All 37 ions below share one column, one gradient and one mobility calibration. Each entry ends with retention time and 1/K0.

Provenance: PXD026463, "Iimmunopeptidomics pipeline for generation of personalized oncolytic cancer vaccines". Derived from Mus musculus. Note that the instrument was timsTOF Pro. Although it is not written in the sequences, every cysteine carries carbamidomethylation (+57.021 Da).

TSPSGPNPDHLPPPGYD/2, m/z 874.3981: 16.0 min, 1/K0 1.105
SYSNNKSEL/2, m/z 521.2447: 8.6 min, 1/K0 0.850
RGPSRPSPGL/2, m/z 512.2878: 9.5 min, 1/K0 0.856
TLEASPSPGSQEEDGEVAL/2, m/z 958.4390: 21.2 min, 1/K0 1.157
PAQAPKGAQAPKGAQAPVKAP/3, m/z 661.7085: 11.7 min, 1/K0 1.038
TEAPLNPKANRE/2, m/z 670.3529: 9.6 min, 1/K0 0.977
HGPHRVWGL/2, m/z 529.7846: 11.0 min, 1/K0 0.890
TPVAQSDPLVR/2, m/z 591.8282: 14.7 min, 1/K0 0.917
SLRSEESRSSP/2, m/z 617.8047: 3.7 min, 1/K0 0.940
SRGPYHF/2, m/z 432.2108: 10.6 min, 1/K0 0.795
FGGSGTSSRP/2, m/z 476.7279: 7.7 min, 1/K0 0.814
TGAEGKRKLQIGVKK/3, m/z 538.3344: 2.7 min, 1/K0 0.819
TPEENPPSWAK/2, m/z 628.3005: 13.8 min, 1/K0 0.921
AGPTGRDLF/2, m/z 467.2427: 16.1 min, 1/K0 0.822
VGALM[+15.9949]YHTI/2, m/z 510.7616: 16.3 min, 1/K0 0.905
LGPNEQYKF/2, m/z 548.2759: 16.4 min, 1/K0 0.892
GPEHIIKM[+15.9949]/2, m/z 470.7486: 12.8 min, 1/K0 0.842
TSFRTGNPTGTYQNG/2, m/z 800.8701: 12.4 min, 1/K0 1.049
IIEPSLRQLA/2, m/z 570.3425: 20.3 min, 1/K0 0.912
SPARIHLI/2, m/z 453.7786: 13.8 min, 1/K0 0.842
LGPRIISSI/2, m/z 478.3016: 20.4 min, 1/K0 0.845
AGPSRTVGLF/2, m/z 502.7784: 18.3 min, 1/K0 0.811
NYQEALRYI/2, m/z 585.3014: 20.8 min, 1/K0 0.915
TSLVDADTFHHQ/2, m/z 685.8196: 14.8 min, 1/K0 1.052
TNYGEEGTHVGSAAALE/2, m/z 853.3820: 15.4 min, 1/K0 1.088
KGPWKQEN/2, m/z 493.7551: 9.5 min, 1/K0 0.863
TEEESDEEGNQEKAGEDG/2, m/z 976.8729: 9.2 min, 1/K0 1.117
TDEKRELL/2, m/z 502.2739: 10.5 min, 1/K0 0.892
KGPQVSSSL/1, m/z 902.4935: 11.2 min, 1/K0 1.128
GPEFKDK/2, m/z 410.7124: 13.9 min, 1/K0 0.778
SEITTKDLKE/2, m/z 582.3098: 11.0 min, 1/K0 0.963
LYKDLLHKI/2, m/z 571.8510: 17.3 min, 1/K0 0.952
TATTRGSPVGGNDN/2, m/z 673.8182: 8.7 min, 1/K0 0.948
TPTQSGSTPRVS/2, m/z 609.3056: 9.7 min, 1/K0 0.938
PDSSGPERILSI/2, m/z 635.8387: 21.6 min, 1/K0 0.952
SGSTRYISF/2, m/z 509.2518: 16.9 min, 1/K0 0.845
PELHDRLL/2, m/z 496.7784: 16.8 min, 1/K0 0.863